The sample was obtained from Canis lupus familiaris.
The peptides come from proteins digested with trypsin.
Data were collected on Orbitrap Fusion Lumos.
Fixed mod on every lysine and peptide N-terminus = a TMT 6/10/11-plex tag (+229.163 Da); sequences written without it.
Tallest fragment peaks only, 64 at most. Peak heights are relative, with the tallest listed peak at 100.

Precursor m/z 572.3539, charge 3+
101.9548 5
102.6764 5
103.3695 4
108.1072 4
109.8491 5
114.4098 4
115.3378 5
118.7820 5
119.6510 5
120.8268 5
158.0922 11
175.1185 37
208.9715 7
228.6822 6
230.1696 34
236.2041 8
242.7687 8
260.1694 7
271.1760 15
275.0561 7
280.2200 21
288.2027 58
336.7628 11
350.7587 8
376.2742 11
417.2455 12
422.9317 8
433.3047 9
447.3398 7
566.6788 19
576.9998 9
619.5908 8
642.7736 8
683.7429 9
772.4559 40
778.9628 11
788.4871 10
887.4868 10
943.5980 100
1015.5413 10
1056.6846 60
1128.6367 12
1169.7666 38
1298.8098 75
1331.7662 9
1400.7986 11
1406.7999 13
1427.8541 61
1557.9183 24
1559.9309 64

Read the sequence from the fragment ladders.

A neutral mass of 1714.040 Da follows from the precursor at m/z 572.3539 with charge 3+.

y-ion series, C-terminus onward, starting at 19.018 (water plus a proton):
y1 175.1185: +156.1007 = R
y2 288.2027: +113.0842 = L/I
y3 417.2455: +129.0428 = E
y? 772.4559: +355.2104 = a gap of unknown composition
y? 887.4868: +115.0309 = D
y? 1015.5413: +128.0545 = Q
y? 1128.6367: +113.0954 = L/I
From the final y ion to the whole peptide (MH+): 586.41 = K(+229.16) with the terminal +229.16

Reading from the N-terminal end, the b series starts at a proton (1.007):
b? 943.5980: +942.5907 = a gap of unknown composition
b? 1056.6846: +113.0866 = L/I
b? 1169.7666: +113.0820 = L/I
b? 1298.8098: +129.0432 = E
b? 1427.8541: +129.0443 = E
Last b ion to whole peptide (MH+, less water): 269.18 = a gap that may be L/I + R (this step gives no order)

The matched sequence, KLQDLIEEIR, has a theoretical mass of 1714.039 Da. Note that the steps do not separate L from I.

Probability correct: 99%
Annotation: y1+ (175.1185), y2+ (288.2027), y3+ (417.2455), y6+ (772.4559), y7+ (887.4868), y8+ (1015.5413), y9+ (1128.6367), b2++ (350.7587), b4+ (943.5980), b5+ (1056.6846), b6+ (1169.7666), b7+ (1298.8098), b8+ (1427.8541), y1-NH3+ (158.0922), y2-NH3+ (271.1760), prec-NH3+++ (566.6788), cleaved tag (230.1696)